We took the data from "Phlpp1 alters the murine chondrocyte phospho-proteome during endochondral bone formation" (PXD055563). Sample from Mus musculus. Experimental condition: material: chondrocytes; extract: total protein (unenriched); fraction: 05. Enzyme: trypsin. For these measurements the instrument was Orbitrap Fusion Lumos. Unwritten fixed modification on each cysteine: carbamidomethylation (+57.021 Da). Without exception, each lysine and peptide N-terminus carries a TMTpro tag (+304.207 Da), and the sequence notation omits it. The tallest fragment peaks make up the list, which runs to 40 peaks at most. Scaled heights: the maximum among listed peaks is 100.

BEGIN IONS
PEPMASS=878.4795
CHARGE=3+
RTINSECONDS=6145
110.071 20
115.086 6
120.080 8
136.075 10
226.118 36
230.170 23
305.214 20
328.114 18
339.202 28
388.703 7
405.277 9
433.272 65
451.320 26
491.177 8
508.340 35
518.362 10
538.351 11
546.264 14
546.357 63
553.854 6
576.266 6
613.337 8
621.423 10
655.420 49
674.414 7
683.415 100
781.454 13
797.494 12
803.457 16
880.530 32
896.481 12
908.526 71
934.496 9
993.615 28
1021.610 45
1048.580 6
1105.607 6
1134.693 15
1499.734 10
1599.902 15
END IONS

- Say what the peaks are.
  110.071  H immonium
136.075  Y immonium
226.118  internal-PQ
305.214  intact tag
328.114  internal-PDD
339.202  internal-PQL
405.277  a(1)
433.272  b(1)
451.320  y(1)
491.177  internal-PDDY
508.340  y(2)
518.362  a(2)
546.357  b(2)
621.423  y(3)
655.420  a(3)
683.415  b(3)
781.454  y(4)
880.530  a(5)
896.481  y(5)
908.526  b(5)
993.615  a(6)
1021.610  b(6)
1134.693  b(7)
1499.734  y(10)

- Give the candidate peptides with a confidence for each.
  QLHPQLLPDDYLDCLGK, probability 99%

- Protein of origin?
  Glypican-1 (Gpc1, Q9QZF2), residues 177 to 193.

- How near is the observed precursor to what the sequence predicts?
  The mass error is -0.5 ppm, as the calculated m/z is 878.4799.